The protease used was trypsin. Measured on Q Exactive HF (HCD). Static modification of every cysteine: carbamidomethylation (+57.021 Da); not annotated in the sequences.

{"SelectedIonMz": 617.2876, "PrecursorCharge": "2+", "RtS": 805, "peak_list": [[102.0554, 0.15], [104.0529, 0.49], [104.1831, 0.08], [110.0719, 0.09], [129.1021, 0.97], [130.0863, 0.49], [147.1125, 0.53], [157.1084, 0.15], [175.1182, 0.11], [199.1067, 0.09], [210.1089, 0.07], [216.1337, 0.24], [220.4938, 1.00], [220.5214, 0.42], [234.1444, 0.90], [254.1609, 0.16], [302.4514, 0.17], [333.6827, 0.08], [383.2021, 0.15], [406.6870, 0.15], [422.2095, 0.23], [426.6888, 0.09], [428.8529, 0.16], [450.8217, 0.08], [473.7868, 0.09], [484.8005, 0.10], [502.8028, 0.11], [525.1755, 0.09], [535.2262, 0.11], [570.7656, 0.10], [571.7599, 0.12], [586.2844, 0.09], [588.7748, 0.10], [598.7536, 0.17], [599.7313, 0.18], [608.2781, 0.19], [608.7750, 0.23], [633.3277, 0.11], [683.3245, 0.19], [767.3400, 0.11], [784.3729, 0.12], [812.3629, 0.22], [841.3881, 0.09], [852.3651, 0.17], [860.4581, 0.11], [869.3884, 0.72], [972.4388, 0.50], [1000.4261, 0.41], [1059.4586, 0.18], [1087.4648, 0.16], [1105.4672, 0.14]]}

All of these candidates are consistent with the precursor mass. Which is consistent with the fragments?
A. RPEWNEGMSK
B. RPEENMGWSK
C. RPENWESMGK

Option A: RPEWNEGMSK. How many b and y ions match? 11 for A, 7 for B and 8 for C.

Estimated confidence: confident, 99%
Fragment ions: E immonium at 102.0554; M immonium at 104.0529; y1-H2O at 129.1021; y1-NH3 at 130.0863; y1 at 147.1125; y2-H2O at 216.1337; y2 at 234.1444; b2 at 254.1609; b3 at 383.2021; b6^2 at 406.6870; y4 at 422.2095; b7-NH3^2 at 426.6888; b9-H2O^2 at 535.2262; parent-H2O^2 at 608.2781; parent-NH3^2 at 608.7750; b5 at 683.3245; a6 at 784.3729; b6 at 812.3629; a7 at 841.3881; b7-NH3 at 852.3651; b7 at 869.3884; a8 at 972.4388; b8 at 1000.4261; y9-H2O at 1059.4586; b9 at 1087.4648